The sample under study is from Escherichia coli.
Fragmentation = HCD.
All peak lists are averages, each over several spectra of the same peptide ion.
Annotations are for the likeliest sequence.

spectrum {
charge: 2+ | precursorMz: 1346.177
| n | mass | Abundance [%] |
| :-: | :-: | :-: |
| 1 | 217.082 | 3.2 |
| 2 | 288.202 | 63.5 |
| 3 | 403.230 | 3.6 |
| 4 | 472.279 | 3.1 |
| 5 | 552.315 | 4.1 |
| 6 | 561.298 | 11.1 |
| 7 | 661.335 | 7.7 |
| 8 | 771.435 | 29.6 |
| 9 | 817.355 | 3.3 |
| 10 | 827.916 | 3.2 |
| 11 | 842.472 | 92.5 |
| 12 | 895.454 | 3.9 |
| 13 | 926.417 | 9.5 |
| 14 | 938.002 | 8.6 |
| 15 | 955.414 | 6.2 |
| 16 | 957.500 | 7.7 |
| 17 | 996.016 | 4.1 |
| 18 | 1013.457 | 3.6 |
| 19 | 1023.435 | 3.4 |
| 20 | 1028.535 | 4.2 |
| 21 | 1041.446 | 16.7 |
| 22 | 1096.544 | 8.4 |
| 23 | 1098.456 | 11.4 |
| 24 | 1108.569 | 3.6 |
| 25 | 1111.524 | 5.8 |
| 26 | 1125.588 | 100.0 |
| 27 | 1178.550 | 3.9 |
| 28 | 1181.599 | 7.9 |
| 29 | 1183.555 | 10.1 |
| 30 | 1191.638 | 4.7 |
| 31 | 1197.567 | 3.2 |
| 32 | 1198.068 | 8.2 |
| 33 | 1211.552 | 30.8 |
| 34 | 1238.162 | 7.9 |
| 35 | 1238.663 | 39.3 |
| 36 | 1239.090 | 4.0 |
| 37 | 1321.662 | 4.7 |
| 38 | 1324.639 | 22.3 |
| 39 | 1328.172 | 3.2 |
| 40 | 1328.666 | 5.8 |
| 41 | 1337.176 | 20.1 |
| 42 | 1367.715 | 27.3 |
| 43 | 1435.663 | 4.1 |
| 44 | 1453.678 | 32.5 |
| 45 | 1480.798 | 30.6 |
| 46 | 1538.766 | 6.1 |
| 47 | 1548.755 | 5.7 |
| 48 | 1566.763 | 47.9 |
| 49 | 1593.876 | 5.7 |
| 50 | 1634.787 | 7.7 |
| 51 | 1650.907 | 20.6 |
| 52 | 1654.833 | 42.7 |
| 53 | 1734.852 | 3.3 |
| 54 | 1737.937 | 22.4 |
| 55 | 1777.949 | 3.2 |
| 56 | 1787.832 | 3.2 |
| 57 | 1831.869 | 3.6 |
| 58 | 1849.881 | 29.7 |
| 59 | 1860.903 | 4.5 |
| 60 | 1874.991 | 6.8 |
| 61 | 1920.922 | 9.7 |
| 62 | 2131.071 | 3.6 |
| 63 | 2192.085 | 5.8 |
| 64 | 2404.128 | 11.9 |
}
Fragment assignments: 288.202 [y2 +IR] | 403.230 [y3 +D] | 561.298 [y5 +GT] | 771.435 [y7 +PI] | 842.472 [y8 +A] | 957.500 [y9 +D] | 1028.535 [y10 +A] | 1125.588 [y11 +P] | 1238.663 [y12 +L] | 1367.715 [y13 +E] | 1480.798 [y14 +I] | 1593.876 [y15 +I] | 1650.907 [y16 +G] | 1737.937 [y17 +S] | 1874.991 [y18 +H] | 938.002 [y18++] | 2192.085 [y21 +SDD] | 1096.544 [y21++] | 1181.599 [y23++ +GI] | 217.082 [b2 +SE] | 817.355 [b8] | 1041.446 [b10 +HS] | 1211.552 [b12 +GI] | 1324.639 [b13 +I] | 1453.678 [b14 +E] | 1566.763 [b15 +L] | 1734.852 [b17 +PA] | 1849.881 [b18 +D] | 1920.922 [b19 +A] | 2131.071 [b21 +PI] | 2404.128 [b24 +GTD] | 1108.569 [y11-NH3] | 1023.435 [b10-H2O] | 1435.663 [b14-H2O] | 1548.755 [b15-H2O] | 1831.869 [b18-H2O] | 1013.457 [a10] | 1183.555 [a12] | 1538.766 [a15] | 1337.176 [p-H2O++]
Best match: SELGISDDHSGIIELPADAPIGTDIR
Est. probability: 99%
Alternatives: n/a
Elemental formula: C115H187N31O43
Theoretical neutral mass: 2690.3399 Da
Matched intensity: 82%
Backbone bonds with an ion: 18 of 25